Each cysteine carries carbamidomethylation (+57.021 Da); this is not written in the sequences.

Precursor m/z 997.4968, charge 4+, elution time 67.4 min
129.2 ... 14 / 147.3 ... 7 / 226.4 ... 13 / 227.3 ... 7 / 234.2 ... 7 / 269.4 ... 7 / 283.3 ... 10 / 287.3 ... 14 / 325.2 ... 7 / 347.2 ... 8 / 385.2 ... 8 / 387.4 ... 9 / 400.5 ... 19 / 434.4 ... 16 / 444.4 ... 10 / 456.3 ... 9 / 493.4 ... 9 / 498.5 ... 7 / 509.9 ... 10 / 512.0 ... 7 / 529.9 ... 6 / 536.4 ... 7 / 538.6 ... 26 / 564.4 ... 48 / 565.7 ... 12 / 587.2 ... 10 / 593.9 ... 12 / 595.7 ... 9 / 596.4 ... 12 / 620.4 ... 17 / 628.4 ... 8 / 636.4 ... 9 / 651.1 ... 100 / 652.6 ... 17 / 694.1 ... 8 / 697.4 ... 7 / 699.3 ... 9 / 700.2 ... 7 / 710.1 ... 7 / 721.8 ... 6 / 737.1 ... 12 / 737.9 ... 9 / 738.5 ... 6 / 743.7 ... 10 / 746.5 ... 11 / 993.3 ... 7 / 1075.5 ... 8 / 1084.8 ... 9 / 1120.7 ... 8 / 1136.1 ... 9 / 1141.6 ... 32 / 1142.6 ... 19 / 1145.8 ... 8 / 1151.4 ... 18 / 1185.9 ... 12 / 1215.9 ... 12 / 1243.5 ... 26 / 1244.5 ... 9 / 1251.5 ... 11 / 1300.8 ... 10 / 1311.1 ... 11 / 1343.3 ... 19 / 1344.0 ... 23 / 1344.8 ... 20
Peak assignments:
y1-H2O 129.2
y1 147.3
y2 234.2
y3 347.2
y4 434.4
b8^2 444.4
b4 493.4
b9^2 509.9
y10^2 529.9
a5 536.4
b10^2 538.6
b5 564.4
b11^2 587.2
y11^2 593.9
y6 620.4
b12^2 651.1
b13^2 699.3
b10 1075.5
y31^3 1141.6
y20^2 1151.4
y22^2 1251.5
b12 1300.8
b24^2 1343.3
y24^2 1344.0
Best hit: KVQHAPPEMGPQPSAEASWQFFM[Oxidation]SDKPLN[Deamidated]LSVSLSK at M+1
Chance of being right: 65%
Lower-ranked matches: KVQHAPPEMGPQPSAEASWQFFM[Oxidation]SDKPLNLSVSLSK at M+2, probability 15%; KVQHAPPEMGPQPSAEASWQ[Deamidated]FFM[Oxidation]SDKPLNLSVSLSK at M+1, probability 5%
Protein match: S-arrestin (Sag, P20443) | Measured neutral mass: 3985.958 Da (M+1 peak)

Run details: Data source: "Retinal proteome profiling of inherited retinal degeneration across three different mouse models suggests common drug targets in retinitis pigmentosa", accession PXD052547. Sample origin: Mus musculus. Sample conditions: material: retina; genotype: RhoP23H/WT heterozygous; health: retinitis pigmentosa model (autosomal dominant). The protein sample was treated with trypsin for digestion. Fragmentation was carried out by HCD, with Orbitrap Fusion Lumos as the instrument. MS2 resolution: low (0.5 m/z tolerance).